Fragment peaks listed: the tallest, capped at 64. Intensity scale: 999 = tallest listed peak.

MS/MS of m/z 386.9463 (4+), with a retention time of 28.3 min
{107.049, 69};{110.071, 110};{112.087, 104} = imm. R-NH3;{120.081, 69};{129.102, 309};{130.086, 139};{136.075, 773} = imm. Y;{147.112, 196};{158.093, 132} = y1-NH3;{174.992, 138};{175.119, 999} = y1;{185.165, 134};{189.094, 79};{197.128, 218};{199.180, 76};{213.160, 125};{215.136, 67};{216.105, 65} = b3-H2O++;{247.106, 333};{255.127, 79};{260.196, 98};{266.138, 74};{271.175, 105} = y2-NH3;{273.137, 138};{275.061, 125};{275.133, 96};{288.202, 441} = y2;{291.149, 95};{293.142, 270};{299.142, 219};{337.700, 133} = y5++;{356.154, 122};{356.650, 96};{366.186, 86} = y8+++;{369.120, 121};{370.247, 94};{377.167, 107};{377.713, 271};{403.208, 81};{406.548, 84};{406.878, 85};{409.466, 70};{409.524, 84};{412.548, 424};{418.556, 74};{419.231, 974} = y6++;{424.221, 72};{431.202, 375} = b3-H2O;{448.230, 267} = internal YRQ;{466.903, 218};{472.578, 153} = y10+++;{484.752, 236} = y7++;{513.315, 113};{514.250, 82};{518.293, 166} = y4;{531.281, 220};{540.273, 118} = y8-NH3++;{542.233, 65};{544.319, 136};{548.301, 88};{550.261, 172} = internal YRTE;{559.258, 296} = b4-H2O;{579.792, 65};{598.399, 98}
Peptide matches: {"EYRQMYRTEIR": "near certain"}
PTMs: none
Molecular formula: C66H105N21O20S
Bonds covered: 8 of 10
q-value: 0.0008
From protein: Large ribosomal subunit protein uL30 (Rpl7, P14148)
Species: Mus musculus
Measured neutral mass: 1543.756 Da
Order taken from the database: Y2-R3, T8-E9

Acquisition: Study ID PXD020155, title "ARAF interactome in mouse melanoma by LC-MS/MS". Organism: Mus musculus. Experimental condition: strain: NRAS-mutated mouse melanoma cells; material: cultured melanoma cells; medium: HAM F-12 with 10% fetal bovine serum; extract: anti-ARAF immunoprecipitation, on-bead tryptic digest. The enzyme used for digestion was trypsin. Instrument: Q Exactive HF-X, HCD.